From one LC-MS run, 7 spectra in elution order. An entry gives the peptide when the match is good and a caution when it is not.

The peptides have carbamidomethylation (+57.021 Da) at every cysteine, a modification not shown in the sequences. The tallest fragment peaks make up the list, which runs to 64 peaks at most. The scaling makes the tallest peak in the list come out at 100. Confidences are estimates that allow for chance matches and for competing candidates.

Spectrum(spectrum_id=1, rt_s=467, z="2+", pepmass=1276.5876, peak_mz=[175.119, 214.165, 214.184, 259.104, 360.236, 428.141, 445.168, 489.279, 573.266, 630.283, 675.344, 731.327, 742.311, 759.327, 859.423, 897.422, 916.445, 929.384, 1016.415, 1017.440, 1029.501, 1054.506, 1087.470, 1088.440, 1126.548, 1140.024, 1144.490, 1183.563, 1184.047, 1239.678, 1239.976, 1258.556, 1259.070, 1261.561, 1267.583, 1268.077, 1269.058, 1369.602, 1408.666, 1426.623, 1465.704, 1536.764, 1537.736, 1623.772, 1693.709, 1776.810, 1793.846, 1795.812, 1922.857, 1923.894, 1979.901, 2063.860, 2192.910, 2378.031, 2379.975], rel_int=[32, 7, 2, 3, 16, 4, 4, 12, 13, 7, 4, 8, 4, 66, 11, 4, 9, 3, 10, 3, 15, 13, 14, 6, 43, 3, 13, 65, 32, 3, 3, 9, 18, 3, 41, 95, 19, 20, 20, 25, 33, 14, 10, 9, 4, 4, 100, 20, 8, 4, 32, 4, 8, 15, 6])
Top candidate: GESGNKGEP[Oxidation]GSAGPQGPP[Oxidation]GPSGEEGKR (likely, 75%)
Marked peaks: 175.119 y(1); 259.104 int SGN; 360.236 y(3); 428.141 b(5)-17; 445.168 b(5); 489.279 y(4); 573.266 b(6); 630.283 b(7); 675.344 y(6); 731.327 a(8); 742.311 b(8)-17; 759.327 b(8); 859.423 y(8); 897.422 y(19)(2+); 916.445 y(9); 929.384 b(10); 1016.415 b(11); 1029.501 y(10); 1054.506 y(22)(2+); 1087.470 b(12); 1088.440 b(24)-17(2+); 1126.548 y(11); 1140.024 y(24)(2+); 1144.490 b(13); 1183.563 y(12); 1267.583 prec-18(2+); 1268.077 prec-17(2+); 1369.602 b(15); 1408.666 y(14); 1426.623 b(16); 1465.704 y(15); 1536.764 y(16); 1623.772 y(17); 1693.709 b(19); 1776.810 y(19)-17; 1793.846 y(19); 1922.857 y(20); 1979.901 y(21); 2063.860 b(23); 2192.910 b(24); 2378.031 b(26)

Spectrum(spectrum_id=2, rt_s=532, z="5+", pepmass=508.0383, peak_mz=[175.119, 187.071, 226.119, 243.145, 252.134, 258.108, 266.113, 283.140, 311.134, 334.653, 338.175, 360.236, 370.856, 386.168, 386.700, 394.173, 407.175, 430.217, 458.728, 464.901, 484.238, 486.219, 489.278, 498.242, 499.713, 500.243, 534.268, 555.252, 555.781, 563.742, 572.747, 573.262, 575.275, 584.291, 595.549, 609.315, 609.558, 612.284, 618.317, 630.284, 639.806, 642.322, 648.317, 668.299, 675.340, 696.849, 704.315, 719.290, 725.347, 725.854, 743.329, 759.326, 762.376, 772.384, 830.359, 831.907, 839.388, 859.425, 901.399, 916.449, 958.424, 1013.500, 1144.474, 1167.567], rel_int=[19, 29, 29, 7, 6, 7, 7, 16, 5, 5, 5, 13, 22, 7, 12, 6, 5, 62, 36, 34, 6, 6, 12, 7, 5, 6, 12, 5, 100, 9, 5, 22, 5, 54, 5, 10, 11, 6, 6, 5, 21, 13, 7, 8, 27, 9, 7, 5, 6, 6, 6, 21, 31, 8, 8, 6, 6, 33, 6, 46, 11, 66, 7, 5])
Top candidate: GESGNKGEP[Oxidation]GSAGPQGPPGPSGEEGKR (likely, 70%)
Marked peaks: 175.119 y(1); 187.071 b(2); 226.119 int PQ; 243.145 int NK; 252.134 int GPP; 258.108 int P[Oxidation]GS; 283.140 int GPQ; 338.175 y(6)(2+); 360.236 y(3); 370.856 y(11)(3+); 386.168 int P[Oxidation]GSAG; 430.217 y(8)(2+); 458.728 y(9)(2+); 464.901 y(14)(3+); 489.278 y(4); 499.713 b(11)-18(2+); 534.268 int PQGPPG; 555.252 b(6)-18; 555.781 y(11)(2+); 563.742 b(13)-18(2+); 572.747 b(13)(2+); 573.262 b(6); 584.291 y(12)(2+); 618.317 y(5); 630.284 b(7); 639.806 y(13)-17(2+); 648.317 y(13)(2+); 675.340 y(6); 696.849 y(14)(2+); 759.326 b(8); 762.376 y(7); 859.425 y(8); 916.449 y(9); 1013.500 y(10); 1167.567 y(12)

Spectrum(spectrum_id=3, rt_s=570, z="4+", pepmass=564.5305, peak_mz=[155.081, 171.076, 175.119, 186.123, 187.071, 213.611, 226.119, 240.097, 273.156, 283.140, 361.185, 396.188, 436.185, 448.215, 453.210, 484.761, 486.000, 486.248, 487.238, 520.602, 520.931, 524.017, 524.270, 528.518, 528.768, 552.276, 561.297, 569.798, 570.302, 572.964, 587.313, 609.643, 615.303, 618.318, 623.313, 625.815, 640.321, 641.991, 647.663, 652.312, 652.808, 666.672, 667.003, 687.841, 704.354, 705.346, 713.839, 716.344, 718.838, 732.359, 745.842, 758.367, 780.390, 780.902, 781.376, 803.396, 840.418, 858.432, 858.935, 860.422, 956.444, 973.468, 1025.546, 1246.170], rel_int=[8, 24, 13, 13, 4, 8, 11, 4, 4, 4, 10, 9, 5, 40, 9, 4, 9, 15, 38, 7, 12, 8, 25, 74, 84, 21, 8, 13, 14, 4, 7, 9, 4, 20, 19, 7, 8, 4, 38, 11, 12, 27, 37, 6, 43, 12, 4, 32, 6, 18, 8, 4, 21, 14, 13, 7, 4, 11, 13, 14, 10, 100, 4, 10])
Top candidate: GSP[Oxidation]GPQGVKGESGKP[Oxidation]GANGLSGER (likely, 70%)
Marked peaks: 155.081 int GP; 171.076 int P[Oxidation]G; 175.119 y(1); 186.123 int KG; 187.071 int GE; 226.119 int PQ; 240.097 b(3)-18; 273.156 int SGK; 283.140 int GPQ; 361.185 y(3); 396.188 int P[Oxidation]GPQ; 448.215 y(4); 453.210 int P[Oxidation]GPQG; 487.238 y(10)(2+); 520.602 y(16)(3+); 520.931 y(16)(3+) 13C; 528.518 y(22)(4+); 528.768 y(22)(4+) 13C; 552.276 int P[Oxidation]GPQGV; 561.297 y(5); 618.318 y(6); 623.313 y(13)(2+); 647.663 y(20)(3+); 666.672 y(21)(3+); 667.003 y(21)(3+) 13C; 687.841 y(14)(2+); 704.354 y(22)(3+); 716.344 y(15)(2+); 732.359 y(7); 780.390 y(16)(2+); 803.396 y(8); 858.432 y(18)(2+); 858.935 y(18)(2+) 13C; 860.422 y(9); 956.444 y(10)-17; 973.468 y(10)

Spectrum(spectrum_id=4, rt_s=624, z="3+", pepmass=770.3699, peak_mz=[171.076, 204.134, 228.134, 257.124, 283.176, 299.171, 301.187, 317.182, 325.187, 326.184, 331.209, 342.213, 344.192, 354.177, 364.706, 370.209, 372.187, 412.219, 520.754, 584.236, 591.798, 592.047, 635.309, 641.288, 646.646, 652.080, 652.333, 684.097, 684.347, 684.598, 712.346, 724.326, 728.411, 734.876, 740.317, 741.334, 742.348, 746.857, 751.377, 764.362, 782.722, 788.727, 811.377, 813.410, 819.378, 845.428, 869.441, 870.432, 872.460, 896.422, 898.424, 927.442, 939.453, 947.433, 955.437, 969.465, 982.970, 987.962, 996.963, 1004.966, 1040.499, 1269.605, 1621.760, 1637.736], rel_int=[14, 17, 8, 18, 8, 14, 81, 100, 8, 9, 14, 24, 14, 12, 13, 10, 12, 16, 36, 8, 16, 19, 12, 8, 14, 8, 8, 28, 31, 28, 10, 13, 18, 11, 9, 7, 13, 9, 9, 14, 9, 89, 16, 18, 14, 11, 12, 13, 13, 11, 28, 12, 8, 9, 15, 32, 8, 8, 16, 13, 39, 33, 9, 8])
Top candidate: GGLGSP[Oxidation]GP[Oxidation]KGDKGEP[Oxidation]GGPGADGVP[Oxidation]GK (long shot, 25%); GGLGSP[Oxidation]GP[Oxidation]KGDKGEP[Oxidation]GGP[Oxidation]GADGVPGK (long shot, 5%)
Same sequence; the site is what is uncertain.
Marked peaks for the leading candidate: 204.134 y(2); 228.134 b(3); 299.171 y(3)-18; 317.182 y(3); 344.192 a(5); 354.177 b(5)-18; 372.187 b(5); 412.219 int P[Oxidation]GP[Oxidation]K; 520.754 y(12)(2+); 635.309 b(14)(2+); 764.362 prec-18(3+); 813.410 y(9); 870.432 y(10); 947.433 b(22)(2+); 969.465 y(21)(2+); 987.962 b(23)-18(2+); 996.963 b(23)(2+); 1040.499 y(12); 1269.605 b(14)

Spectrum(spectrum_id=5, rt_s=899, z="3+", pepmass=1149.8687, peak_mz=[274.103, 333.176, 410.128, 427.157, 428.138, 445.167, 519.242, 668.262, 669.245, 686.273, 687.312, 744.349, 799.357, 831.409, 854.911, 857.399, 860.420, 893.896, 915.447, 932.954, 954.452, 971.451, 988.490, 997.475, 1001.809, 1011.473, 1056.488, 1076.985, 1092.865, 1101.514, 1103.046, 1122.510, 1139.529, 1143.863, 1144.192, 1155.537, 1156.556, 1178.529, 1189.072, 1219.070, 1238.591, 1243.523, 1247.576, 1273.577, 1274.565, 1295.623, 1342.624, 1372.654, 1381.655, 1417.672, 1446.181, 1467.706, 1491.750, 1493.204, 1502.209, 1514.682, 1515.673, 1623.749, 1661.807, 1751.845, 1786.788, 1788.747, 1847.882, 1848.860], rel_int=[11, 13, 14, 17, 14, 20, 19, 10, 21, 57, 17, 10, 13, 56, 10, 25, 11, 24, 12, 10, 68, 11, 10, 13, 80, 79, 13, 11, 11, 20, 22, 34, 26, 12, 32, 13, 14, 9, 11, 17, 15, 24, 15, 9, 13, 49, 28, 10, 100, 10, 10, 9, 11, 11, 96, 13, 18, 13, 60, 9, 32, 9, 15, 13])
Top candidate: GNSGEP[Oxidation]GAP[Oxidation]GSKGDTGAKGEP[Oxidation]GPVGVQGPP[Oxidation]GPAGEEGK (long shot, 35%)
Marked peaks: 274.103 int SGE; 333.176 y(3); 427.157 b(5)-18; 428.138 b(5)-17; 445.167 b(5); 519.242 y(5); 668.262 b(8)-18; 669.245 b(8)-17; 686.273 b(8); 744.349 y(8); 831.409 y(18)(2+); 857.399 y(9); 893.896 b(20)(2+); 915.447 y(20)-18(2+); 954.452 y(10); 988.490 y(21)(2+); 1011.473 y(11); 1076.985 b(24)(2+); 1103.046 y(24)(2+); 1122.510 y(12)-17; 1139.529 y(12); 1143.863 prec-18(3+); 1144.192 prec-17(3+); 1189.072 y(26)(2+); 1219.070 b(27)(2+); 1238.591 y(13); 1243.523 b(14); 1247.576 b(28)(2+); 1295.623 y(14); 1372.654 y(30)-18(2+); 1381.655 y(30)(2+); 1491.750 y(16); 1493.204 y(33)-18(2+); 1502.209 y(33)(2+); 1661.807 y(18); 1786.788 b(20); 1847.882 y(20)

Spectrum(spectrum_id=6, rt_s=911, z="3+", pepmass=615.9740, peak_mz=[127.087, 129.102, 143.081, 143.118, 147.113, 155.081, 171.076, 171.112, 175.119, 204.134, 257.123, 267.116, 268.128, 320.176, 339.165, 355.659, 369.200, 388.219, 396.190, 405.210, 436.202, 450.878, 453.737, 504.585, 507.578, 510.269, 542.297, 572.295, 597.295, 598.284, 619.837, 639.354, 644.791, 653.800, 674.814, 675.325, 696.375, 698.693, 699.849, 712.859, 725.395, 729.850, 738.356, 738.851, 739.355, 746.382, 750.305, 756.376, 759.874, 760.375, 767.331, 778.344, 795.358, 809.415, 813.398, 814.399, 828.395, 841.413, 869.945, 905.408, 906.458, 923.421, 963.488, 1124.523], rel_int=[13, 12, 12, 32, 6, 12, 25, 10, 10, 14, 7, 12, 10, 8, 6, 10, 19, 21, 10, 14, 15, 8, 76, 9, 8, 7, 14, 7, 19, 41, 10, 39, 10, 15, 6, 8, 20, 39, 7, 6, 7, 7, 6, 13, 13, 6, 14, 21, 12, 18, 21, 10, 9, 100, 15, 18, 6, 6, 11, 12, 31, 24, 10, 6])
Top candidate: TGPP[Oxidation]GP[Oxidation]SGISGPP[Oxidation]GPPGP[Oxidation]AGK (long shot, 15%); TGP[Oxidation]P[Oxidation]GPSGISGPP[Oxidation]GPPGP[Oxidation]AGK (long shot, 10%); TGPP[Oxidation]GP[Oxidation]SGISGPP[Oxidation]GPP[Oxidation]GPAGK (long shot, 5%)
Same sequence; the site is what is uncertain.
Marked peaks for the leading candidate: 129.102 y(1)-18; 147.113 y(1); 204.134 y(2); 268.128 int GPP[Oxidation]; 320.176 y(7)(2+); 339.165 int PGP[Oxidation]A; 388.219 y(4); 396.190 int PGP[Oxidation]AG; 405.210 y(9)(2+); 453.737 y(10)(2+); 542.297 y(6); 639.354 y(7); 696.375 y(8); 809.415 y(9); 906.458 y(10); 963.488 y(11)

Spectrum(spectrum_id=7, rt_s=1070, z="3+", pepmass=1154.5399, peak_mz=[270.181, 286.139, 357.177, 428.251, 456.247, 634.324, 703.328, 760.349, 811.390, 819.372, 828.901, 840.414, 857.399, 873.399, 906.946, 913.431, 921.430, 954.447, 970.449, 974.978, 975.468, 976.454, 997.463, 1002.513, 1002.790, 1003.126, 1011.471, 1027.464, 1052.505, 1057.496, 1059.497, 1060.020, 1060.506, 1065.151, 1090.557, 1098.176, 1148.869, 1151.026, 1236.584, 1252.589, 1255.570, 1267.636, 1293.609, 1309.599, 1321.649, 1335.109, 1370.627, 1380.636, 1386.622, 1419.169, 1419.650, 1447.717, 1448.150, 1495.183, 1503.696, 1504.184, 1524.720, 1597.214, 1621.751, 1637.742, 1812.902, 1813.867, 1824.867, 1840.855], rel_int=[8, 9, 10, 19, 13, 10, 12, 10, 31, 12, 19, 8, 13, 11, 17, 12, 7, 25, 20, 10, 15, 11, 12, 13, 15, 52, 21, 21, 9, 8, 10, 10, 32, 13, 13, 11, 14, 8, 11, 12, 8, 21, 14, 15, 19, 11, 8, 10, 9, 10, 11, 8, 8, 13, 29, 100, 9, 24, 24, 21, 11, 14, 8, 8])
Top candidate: GLVGEP[Oxidation]GPAGSKGESGNKGEP[Oxidation]GSAGPQGPP[Oxidation]GPSGEEGK (long shot, 30%)
Marked peaks: 270.181 b(3); 286.139 int VGE; 428.251 a(5); 456.247 b(5); 703.328 y(7); 760.349 y(8); 811.390 b(18)-17(2+); 819.372 y(18)(2+); 873.399 y(9); 970.449 y(10); 976.454 y(21)(2+); 1027.464 y(11); 1148.869 prec-17(3+); 1252.589 y(13); 1309.599 y(14); 1321.649 b(15)-18; 1380.636 y(15); 1419.650 b(32)-18(2+); 1495.183 y(33)-17(2+); 1503.696 y(33)(2+); 1524.720 y(17); 1637.742 y(18); 1824.867 b(20)

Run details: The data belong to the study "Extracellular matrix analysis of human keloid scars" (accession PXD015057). The sample was sourced from Homo sapiens. De-epithelialized dermis sequentially extracted with 0.5 M NaCl, 0.08% SDS (not analysed) and 4 M GuHCl; deglycosylation in O18-water, reduction, alkylation, acetone precipitation, trypsin digestion, C18 cleanup; nanoLC Q Exactive Plus DDA top-15, label-free. Sample details: material: dermis (de-epithelialized skin); extract: 4 M guanidine hydrochloride (integral ECM fraction). Digestion was done with trypsin.